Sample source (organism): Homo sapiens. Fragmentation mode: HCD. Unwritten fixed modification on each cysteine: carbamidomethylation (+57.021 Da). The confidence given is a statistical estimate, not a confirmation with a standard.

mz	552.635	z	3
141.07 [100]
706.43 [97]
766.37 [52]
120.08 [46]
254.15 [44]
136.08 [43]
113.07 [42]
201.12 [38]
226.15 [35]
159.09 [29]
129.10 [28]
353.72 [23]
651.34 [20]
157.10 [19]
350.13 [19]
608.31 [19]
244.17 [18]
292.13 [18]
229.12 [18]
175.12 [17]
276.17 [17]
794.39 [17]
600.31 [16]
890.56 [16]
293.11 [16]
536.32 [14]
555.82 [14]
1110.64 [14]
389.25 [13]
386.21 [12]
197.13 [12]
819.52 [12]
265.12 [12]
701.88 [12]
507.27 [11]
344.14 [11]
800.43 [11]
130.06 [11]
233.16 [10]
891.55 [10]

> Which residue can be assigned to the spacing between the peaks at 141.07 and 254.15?
With a residue mass of 113.08, leucine or isoleucine (L/I) matches the gap of 113.08.

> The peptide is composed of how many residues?
Residues: 14.

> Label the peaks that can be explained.
175.12 → y1 +R
706.43 → y6
353.72 → y6 2+
819.52 → y7 +L
890.56 → y8 +A
1110.64 → y10 +GY
555.82 → y10 2+
701.88 → y12 2+ +YE
141.07 → b1 +(carb)-P
254.15 → b2 +I
113.07 → a1
226.15 → a2
265.12 → internal YE-CO
292.13 → internal GYA
293.11 → internal YE
350.13 → internal YEG
136.08 → immonium Y

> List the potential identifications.
(carb)-PIYEGYALPHAILR 99%

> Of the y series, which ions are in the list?
y1, y6, y7, y8, y10 and y12.

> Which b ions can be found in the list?
b1 and b2.

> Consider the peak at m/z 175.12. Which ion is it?
The identity of the m/z 175.12 peak is y1: the last residue (R), charge 1+.

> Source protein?
Actin, cytoplasmic 2 (ACTG1, P63261), residues 164 to 177 (not unique: other genes encoding it, 2).